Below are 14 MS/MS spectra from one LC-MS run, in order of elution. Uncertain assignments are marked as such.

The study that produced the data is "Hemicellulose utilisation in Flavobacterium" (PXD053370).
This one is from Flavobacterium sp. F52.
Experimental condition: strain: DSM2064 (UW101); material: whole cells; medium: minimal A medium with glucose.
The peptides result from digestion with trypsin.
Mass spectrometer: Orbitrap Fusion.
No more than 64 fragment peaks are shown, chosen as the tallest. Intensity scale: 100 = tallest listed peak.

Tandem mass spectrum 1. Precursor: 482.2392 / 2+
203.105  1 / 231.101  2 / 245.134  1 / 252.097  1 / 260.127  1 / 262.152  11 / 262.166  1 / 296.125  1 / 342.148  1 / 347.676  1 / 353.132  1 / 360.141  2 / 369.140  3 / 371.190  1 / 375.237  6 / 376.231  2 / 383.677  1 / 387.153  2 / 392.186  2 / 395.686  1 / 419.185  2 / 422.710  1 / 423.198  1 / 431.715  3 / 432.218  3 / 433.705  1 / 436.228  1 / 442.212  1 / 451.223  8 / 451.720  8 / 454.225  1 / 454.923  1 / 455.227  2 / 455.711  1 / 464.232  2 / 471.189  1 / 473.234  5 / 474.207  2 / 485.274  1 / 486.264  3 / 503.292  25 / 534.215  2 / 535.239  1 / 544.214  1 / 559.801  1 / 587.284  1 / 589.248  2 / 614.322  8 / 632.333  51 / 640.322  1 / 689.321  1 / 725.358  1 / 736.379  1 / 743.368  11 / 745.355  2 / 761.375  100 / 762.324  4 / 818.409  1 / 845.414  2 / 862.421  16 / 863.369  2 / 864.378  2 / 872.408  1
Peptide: TTEEQISR
Estimated probability: 0.99
Identified fragments:
y2 262.152
y3 375.237
y4 503.292
y5 632.333
y6 761.375
y7 862.421
y7++ 431.715
b2 203.105
b5 589.248
y4-H2O 485.274
y4-NH3 486.264
y5-H2O 614.322
y6-H2O 743.368
y7-NH3 845.414
y7-H2O++ 422.710
y7-NH3++ 423.198
parent-H2O++ 473.234
TEE internal 360.141
EEQ-H2O internal 369.140
EQI internal 371.190
EEQ internal 387.153
y7++ isotope 432.218

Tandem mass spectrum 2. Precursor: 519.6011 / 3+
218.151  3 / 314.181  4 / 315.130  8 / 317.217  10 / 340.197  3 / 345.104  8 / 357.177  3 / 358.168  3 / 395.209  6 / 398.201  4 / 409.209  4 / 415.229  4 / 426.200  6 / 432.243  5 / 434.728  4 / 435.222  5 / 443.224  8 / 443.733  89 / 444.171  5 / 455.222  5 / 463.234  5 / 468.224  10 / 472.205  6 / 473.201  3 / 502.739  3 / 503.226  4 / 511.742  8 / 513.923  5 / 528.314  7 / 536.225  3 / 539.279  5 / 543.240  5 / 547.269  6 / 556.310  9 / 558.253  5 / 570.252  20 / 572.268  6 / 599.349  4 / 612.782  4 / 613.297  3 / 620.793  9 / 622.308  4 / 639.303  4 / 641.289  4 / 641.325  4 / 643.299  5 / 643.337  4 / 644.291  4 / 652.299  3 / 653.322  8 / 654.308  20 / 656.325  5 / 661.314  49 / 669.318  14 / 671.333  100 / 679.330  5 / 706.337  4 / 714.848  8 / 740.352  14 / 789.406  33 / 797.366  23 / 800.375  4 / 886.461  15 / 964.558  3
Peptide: KANELDPKNDDVAK
Estimated probability: 0.99
Identified fragments:
y2 218.151
y3 317.217
y4 432.243
y5 547.269
y6 661.314
y7 789.406
y7++ 395.209
y8 886.461
y8++ 443.733
y11++ 622.308
y12++ 679.330
y13++ 714.848
b3 314.181
b4 443.224
b5 556.310
b6 671.333
b11++ 620.793
y6-H2O 643.299
y6-NH3 644.291
y8-H2O++ 434.728
y8-NH3++ 435.222
y13-NH3++ 706.337
b4-NH3 426.200
b5-NH3 539.279
b6-H2O 653.322
b6-NH3 654.308
a4 415.229
a5 528.314
a6 643.337
parent-NH3+++ 513.923
ANE internal 315.130
PKN internal 340.197
NDD internal 345.104
NEL internal 357.177
KND internal 358.168
NDDV internal 444.171
DPKN internal 455.222
NELD internal 472.205
PKNDD internal 570.252
PKNDDV internal 669.318

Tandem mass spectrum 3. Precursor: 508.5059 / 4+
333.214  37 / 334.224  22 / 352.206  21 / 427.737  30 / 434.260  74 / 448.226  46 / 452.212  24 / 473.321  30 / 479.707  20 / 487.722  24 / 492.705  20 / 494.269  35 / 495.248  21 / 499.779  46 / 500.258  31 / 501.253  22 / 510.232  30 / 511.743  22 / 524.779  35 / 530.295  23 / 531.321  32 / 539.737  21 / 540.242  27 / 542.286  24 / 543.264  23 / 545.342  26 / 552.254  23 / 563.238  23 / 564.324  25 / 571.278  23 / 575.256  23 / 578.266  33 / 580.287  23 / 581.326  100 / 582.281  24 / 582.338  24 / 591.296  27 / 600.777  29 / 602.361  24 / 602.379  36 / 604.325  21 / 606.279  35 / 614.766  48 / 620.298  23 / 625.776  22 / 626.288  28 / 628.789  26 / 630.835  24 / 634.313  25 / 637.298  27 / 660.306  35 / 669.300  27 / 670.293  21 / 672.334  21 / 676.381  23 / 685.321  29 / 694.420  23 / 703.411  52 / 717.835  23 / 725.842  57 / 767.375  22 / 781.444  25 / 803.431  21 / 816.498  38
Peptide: M(+15.99)LHNESQKHESIFTSVK
Estimated probability: 0.90
Identified fragments:
y3 333.214
y4 434.260
y5 581.326
y6 694.420
y7 781.444
b10++ 625.776
b11++ 669.300
b12++ 725.842
b9-H2O++ 552.254

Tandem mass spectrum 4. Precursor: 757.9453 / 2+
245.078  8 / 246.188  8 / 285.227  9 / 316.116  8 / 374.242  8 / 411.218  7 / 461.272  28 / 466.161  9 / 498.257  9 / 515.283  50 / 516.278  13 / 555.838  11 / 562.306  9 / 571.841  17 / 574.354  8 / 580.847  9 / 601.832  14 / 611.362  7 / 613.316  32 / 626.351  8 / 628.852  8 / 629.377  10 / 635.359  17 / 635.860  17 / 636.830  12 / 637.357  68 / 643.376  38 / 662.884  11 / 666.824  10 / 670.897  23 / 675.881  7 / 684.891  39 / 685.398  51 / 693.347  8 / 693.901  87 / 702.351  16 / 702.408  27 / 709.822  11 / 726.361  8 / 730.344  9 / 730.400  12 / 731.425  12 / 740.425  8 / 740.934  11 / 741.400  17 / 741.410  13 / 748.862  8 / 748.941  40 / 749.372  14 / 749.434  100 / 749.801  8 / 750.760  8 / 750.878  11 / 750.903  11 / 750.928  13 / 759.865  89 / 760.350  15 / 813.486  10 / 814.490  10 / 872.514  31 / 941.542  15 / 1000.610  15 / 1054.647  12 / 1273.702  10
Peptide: KIASDKGIQLSQVK
Estimated probability: 0.99
Identified fragments:
y3 374.242
y4 461.272
y5 574.354
y6 702.408
y8 872.514
y9 1000.610
y11++ 601.832
y12 1273.702
y12++ 637.357
y13++ 693.901
b5 515.283
b6 643.376
b8 813.486
b9 941.542
b12++ 635.359
b13++ 684.891
y6-NH3 685.398
y12-NH3++ 628.852
b5-NH3 498.257
b6-NH3 626.351
b13-H2O++ 675.881
a3 285.227
parent-H2O++ 748.941
parent-NH3++ 749.434
b12++ isotope 635.860
b8 isotope 814.490

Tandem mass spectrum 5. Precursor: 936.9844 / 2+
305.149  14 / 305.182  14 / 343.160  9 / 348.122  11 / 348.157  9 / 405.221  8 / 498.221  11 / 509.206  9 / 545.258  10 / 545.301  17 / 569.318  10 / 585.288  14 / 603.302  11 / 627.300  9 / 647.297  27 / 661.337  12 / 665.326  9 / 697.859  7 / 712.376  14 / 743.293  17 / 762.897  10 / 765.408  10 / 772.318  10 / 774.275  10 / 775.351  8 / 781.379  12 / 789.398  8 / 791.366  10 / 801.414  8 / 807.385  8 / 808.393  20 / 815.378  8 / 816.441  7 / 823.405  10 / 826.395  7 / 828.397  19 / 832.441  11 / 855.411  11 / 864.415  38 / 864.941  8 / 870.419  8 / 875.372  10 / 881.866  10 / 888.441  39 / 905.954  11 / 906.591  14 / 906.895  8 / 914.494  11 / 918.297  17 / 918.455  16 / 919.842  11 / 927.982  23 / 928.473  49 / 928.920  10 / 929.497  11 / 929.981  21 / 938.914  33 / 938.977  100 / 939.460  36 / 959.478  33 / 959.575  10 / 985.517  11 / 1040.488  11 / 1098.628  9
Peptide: VKTSEANAIAIQGENEAK
Estimated probability: 0.90
Identified fragments:
y6 647.297
y7 775.351
y8 888.441
y9 959.478
y16++ 823.405
b5 545.301
b8 801.414
b9 914.494
b10 985.517
b11 1098.628
y8-H2O 870.419
b7-H2O 712.376
b14-H2O++ 697.859
b17-NH3++ 855.411
parent-H2O++ 927.982
parent-NH3++ 928.473

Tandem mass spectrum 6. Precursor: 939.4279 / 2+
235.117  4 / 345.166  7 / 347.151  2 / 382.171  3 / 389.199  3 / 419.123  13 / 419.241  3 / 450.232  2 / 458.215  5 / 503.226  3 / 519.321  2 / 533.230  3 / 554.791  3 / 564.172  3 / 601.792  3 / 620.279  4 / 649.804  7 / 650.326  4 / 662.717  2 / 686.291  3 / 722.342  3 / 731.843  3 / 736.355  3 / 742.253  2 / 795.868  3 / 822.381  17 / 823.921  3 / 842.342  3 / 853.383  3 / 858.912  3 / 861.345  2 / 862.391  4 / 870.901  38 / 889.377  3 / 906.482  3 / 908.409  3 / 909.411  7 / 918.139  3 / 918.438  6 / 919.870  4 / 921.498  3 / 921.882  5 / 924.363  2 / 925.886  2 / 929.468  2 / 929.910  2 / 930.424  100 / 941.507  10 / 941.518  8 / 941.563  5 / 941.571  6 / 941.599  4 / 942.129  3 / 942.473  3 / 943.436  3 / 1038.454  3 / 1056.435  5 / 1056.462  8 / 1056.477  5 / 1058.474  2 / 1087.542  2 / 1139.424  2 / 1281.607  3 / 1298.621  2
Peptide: HPQYNSITDSPYHYR
Estimated probability: 0.90
Identified fragments:
y6 822.381
y8 1038.454
y14++ 870.901
b2 235.117
b9 1056.477
y3-NH3 458.215
y14-NH3++ 862.391
b3-H2O 345.166
parent-H2O++ 930.424

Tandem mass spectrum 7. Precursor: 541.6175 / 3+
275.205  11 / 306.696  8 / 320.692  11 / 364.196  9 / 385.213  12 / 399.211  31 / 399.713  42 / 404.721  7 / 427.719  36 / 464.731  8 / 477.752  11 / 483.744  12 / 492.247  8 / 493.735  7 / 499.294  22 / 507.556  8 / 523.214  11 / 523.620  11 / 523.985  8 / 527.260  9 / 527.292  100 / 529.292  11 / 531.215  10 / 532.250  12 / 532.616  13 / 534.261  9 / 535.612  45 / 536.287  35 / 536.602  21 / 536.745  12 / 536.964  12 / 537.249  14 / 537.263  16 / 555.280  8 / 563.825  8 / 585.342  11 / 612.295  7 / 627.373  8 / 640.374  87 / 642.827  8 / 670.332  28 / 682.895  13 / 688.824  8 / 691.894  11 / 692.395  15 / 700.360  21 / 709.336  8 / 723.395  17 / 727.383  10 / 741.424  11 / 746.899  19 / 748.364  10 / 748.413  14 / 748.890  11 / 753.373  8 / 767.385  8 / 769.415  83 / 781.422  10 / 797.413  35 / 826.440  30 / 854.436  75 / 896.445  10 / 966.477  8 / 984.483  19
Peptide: IRQELEGPDYFKK
Estimated probability: 0.90
Identified fragments:
y2 275.205
y4 585.342
y5 700.360
y6 797.413
y6++ 399.211
y7 854.436
y7++ 427.719
y8++ 492.247
b4 527.292
b5 640.374
b5++ 320.692
b6 769.415
b6++ 385.213
b7 826.440
b7-H2O++ 404.721
a4 499.294
a6 741.424
parent-H2O+++ 535.612
PDYF internal 523.214

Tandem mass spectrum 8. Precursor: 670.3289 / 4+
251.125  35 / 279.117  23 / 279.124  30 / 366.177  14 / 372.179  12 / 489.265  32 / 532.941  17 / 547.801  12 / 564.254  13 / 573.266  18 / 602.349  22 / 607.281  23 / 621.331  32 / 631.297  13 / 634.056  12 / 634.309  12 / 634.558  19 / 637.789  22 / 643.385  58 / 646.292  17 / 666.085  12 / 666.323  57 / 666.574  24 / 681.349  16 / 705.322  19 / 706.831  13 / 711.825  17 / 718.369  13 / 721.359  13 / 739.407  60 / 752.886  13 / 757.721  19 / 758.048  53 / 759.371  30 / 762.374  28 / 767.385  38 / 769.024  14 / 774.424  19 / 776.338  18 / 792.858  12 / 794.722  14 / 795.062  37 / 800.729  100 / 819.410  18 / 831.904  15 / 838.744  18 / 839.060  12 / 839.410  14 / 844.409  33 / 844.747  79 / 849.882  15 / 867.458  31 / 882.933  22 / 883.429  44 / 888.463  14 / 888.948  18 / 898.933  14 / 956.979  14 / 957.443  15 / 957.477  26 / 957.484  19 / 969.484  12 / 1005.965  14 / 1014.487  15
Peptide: FMETEKHLEEYFNIQHIDLNK
Estimated probability: 0.99
Identified fragments:
y4 489.265
y5 602.349
y6 739.407
y7 867.458
y9++ 547.801
y10++ 621.331
y12++ 767.385
y13++ 831.904
y14++ 888.463
y15++ 956.979
y18+++ 757.721
y19+++ 800.729
y20+++ 844.409
b2 279.117
b9++ 573.266
b10++ 637.789
b12++ 792.858
b13++ 849.882
b18+++ 769.024
b9-H2O++ 564.254
a2 251.125
HID internal 366.177
LEE internal 372.179
y20+++ isotope 844.747
y15++ isotope 957.477
y15++ isotope 957.484

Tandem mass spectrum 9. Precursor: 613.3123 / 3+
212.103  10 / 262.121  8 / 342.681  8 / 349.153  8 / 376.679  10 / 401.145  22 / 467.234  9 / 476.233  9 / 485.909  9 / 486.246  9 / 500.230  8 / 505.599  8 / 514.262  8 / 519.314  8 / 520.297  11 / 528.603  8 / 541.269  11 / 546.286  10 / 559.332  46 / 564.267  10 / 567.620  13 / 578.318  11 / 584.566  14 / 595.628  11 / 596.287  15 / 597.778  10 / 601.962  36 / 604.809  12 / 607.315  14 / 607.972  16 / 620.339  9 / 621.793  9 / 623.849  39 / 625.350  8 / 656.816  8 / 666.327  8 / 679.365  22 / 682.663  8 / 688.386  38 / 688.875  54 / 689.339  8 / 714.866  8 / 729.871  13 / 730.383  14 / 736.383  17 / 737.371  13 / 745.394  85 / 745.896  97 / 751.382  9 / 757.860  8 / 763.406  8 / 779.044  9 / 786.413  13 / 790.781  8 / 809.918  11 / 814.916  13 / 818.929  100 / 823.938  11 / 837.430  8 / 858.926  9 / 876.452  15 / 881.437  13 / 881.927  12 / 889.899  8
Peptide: SNFNEESLRELATSIK
Estimated probability: 0.90
Identified fragments:
y5 519.314
y10++ 559.332
y11++ 623.849
y12++ 688.386
y13++ 745.394
y14++ 818.929
y14+++ 546.286
b3 349.153
y12-H2O++ 679.365
y13-H2O++ 736.383
y14-H2O++ 809.918
parent-H2O+++ 607.315
y13++ isotope 745.896

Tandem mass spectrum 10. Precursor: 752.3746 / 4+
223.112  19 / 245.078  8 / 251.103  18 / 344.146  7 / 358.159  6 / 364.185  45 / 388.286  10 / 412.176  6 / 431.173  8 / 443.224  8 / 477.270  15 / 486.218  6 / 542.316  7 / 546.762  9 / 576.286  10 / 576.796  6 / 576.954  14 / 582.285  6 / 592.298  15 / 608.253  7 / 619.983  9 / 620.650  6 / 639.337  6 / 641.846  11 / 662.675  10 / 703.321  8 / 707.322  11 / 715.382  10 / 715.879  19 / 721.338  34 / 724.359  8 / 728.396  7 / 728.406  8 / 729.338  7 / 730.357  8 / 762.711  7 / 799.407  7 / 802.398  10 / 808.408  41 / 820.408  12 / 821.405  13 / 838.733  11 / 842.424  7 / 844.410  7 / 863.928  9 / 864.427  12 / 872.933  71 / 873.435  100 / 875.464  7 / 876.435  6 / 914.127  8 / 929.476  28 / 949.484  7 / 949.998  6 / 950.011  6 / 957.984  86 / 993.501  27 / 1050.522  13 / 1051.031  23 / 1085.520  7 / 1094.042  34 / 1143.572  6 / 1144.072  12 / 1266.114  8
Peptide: SYLIDEVSNAGLEDAFIQHTNWDIKK
Estimated probability: 0.99
Identified fragments:
y3 388.286
y10++ 641.846
y11++ 715.382
y13++ 808.408
y14++ 872.933
y14+++ 582.285
y15++ 929.476
y15+++ 619.983
y16++ 957.984
y17++ 993.501
y17+++ 662.675
y18++ 1050.522
y19++ 1094.042
y20++ 1143.572
y20+++ 762.711
b2 251.103
b3 364.185
b4 477.270
b5 592.298
b6 721.338
b7 820.408
y9-NH3++ 576.796
y13-H2O++ 799.407
y14-H2O++ 863.928
y14-NH3++ 864.427
y16-NH3++ 949.484
y19-NH3++ 1085.520
b6-H2O 703.321
b7-H2O 802.398
DE internal 245.078
DEV internal 344.146
IDE internal 358.159
DEVS internal 431.173
y14++ isotope 873.435
y18++ isotope 1051.031
y20++ isotope 1144.072

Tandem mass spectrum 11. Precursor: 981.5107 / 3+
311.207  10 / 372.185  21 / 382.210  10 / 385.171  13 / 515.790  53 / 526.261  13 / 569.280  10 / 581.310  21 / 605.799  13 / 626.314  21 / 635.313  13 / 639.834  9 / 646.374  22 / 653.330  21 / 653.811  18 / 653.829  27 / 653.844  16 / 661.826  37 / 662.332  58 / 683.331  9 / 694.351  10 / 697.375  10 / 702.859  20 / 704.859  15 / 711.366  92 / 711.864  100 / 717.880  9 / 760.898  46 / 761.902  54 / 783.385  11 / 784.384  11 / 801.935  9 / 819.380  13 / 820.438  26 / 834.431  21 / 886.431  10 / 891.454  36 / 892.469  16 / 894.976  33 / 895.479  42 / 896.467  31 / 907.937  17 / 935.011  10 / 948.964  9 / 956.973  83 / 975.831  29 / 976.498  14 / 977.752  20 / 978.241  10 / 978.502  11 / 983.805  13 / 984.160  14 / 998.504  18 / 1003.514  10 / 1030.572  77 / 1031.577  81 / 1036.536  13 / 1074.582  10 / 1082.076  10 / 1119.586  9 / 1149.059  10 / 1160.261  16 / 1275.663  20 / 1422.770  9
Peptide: DVDKDPLLGSNPAVVFNMPLSSGLLTDK
Estimated probability: 0.90
Identified fragments:
y6 646.374
y8 820.438
y10 1030.572
y10++ 515.790
y11++ 581.310
y12 1275.663
y13++ 711.864
y17++ 894.976
b7 783.385
b8 896.467
b12++ 626.314
b13++ 661.826
b14++ 711.366
b15++ 760.898
b16++ 834.431
b17++ 891.454
b18++ 956.973
y15-H2O++ 801.935
parent-NH3+++ 975.831
LGSN internal 372.185
b13++ isotope 662.332
b7 isotope 784.384
y17++ isotope 895.479
y10 isotope 1031.577

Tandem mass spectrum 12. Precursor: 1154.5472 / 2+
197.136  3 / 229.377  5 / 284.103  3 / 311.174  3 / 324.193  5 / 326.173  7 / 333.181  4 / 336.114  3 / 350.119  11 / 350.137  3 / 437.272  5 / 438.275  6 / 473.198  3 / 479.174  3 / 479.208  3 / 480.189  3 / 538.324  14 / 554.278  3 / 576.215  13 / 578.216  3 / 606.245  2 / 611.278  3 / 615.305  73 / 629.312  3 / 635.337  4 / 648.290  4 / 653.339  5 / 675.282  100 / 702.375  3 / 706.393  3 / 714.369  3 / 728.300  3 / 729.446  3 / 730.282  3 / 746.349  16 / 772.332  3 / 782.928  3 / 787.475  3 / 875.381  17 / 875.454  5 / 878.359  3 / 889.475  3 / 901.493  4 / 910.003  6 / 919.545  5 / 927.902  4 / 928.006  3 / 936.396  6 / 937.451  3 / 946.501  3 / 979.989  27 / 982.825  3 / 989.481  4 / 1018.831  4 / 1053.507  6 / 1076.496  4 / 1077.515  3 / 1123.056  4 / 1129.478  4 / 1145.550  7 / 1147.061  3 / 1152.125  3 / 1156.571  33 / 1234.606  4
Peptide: MAM(+15.99)PEVPEDIFMDGLNELLK
Estimated probability: 0.80
Alternatives: M(+15.99)AMPEVPEDIFMDGLNELLK 0.05
Too few site-determining ions to place the modification firmly.
Identified fragments, taking the likeliest candidate:
y6 729.446
y8 901.493
y17++ 979.989
y18++ 1053.507
b3 350.119
b5 576.215
b6 675.282
b7 772.332
b10 1129.478
parent-H2O++ 1145.550
PEV internal 326.173

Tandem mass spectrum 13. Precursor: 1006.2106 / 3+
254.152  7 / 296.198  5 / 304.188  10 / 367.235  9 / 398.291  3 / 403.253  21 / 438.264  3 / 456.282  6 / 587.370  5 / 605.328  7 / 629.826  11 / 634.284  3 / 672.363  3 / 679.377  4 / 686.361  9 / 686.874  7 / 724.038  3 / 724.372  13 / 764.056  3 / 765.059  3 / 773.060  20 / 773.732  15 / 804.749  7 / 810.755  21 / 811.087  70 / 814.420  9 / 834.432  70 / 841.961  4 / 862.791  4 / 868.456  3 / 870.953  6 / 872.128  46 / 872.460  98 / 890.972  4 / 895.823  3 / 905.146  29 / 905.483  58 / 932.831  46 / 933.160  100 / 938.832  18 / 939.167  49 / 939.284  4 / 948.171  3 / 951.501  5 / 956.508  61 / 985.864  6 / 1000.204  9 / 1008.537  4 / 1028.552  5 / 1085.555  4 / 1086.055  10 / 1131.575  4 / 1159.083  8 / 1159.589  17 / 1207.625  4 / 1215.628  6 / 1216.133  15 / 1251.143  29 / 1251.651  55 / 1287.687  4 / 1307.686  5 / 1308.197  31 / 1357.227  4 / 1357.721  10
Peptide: EIFSKPDVDGGLIGGAALKADDFLAIVTAL
Estimated probability: 0.45
Alternatives: EIFSKPDVDGGLIGGAALKADDFLAIVTAI 0.45
I/L variants: identical fragment masses.
Identified fragments, taking the likeliest candidate:
y3 304.188
y4 403.253
y6 587.370
b5 605.328
b12++ 629.826
b13++ 686.361
b17++ 814.420
b18++ 870.953
b22++ 1085.555
b23++ 1159.083
b24++ 1215.628
b25++ 1251.143
b26++ 1307.686
b27++ 1357.227
parent-H2O+++ 1000.204
b22++ isotope 1086.055
b23++ isotope 1159.589
b24++ isotope 1216.133
b25++ isotope 1251.651
b27++ isotope 1357.721

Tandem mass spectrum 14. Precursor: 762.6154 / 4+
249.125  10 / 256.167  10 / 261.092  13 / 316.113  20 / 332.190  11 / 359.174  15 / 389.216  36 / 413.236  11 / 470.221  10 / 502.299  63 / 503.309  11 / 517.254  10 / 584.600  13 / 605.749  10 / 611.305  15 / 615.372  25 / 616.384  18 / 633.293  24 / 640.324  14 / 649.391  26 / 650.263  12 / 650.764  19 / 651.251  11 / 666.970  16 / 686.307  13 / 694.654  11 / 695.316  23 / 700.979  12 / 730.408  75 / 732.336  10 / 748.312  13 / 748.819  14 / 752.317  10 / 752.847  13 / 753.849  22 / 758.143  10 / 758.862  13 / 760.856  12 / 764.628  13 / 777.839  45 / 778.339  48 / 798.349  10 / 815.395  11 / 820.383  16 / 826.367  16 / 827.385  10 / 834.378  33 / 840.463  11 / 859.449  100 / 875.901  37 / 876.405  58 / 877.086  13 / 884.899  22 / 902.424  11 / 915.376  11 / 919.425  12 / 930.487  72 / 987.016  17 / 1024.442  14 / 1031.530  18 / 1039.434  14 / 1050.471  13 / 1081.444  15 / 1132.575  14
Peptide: VGVMEEGTVVHDGDEITFTTAEDIIGNAK
Estimated probability: 0.99
Identified fragments:
y3 332.190
y4 389.216
y5 502.299
y6 615.372
y7 730.408
y8 859.449
y9 930.487
y10 1031.530
y11 1132.575
y12++ 640.324
b3 256.167
b9 902.424
b15++ 777.839
b16++ 834.378
b17++ 884.899
b17-H2O++ 875.901
b20-H2O++ 1050.471
TF internal 249.125
EEG internal 316.113
b15++ isotope 778.339
b17-H2O++ isotope 876.405